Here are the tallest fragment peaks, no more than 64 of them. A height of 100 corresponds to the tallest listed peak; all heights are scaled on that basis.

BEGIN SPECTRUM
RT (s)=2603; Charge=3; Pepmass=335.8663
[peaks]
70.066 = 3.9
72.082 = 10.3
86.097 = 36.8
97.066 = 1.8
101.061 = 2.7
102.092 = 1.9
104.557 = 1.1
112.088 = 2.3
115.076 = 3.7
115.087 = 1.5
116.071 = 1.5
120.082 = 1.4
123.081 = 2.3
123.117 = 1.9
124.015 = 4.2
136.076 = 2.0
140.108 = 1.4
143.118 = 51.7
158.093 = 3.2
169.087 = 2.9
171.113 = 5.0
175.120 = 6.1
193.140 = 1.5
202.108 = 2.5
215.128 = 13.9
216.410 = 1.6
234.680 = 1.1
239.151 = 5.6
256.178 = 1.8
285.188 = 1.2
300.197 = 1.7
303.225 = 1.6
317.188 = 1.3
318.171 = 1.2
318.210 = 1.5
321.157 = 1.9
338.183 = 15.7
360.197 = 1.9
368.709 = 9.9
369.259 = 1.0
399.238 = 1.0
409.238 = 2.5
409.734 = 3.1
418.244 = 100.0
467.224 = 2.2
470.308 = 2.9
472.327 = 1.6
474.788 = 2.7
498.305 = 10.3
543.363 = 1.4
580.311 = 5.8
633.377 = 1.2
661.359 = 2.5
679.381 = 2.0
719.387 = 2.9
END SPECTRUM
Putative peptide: GLVRLEYR
Probability: 0.99
Other possibilities: n/a
PTMs: none; Molecular formula: C45H76N14O12; Calculated monoisotopic mass: 1004.5767 Da; Explained intensity: 78%; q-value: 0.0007; Organism: Homo sapiens; Precursor neutral mass: 1004.577 Da; Residues whose order the peaks leave open: none
Peak labels: {"72.08": "imm(V)", "86.10": "imm(L/I)", "112.09": "imm(R-NH3)", "136.08": "imm(Y)", "143.12": "a2", "158.09": "y1-NH3", "171.11": "b2", "175.12": "y1", "256.18": "VR internal", "321.16": "y2-NH3", "338.18": "y2", "360.20": "y5-NH3^2", "368.71": "y5^2", "369.26": "LVR internal", "399.24": "RLE internal", "409.24": "y6-H2O^2", "409.73": "y6-NH3^2", "418.24": "y6^2", "467.22": "y3", "474.79": "y7^2", "498.31": "VRLE internal", "580.31": "y4", "719.39": "y5-NH3"}

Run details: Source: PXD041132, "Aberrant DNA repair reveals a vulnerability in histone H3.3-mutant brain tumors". The sample was taken from Homo sapiens. The sample: strain: U2OS; material: cells (histone gel bands from total extract). The peptides result from digestion with trypsin. Run on Q Exactive HF, fragmented with HCD.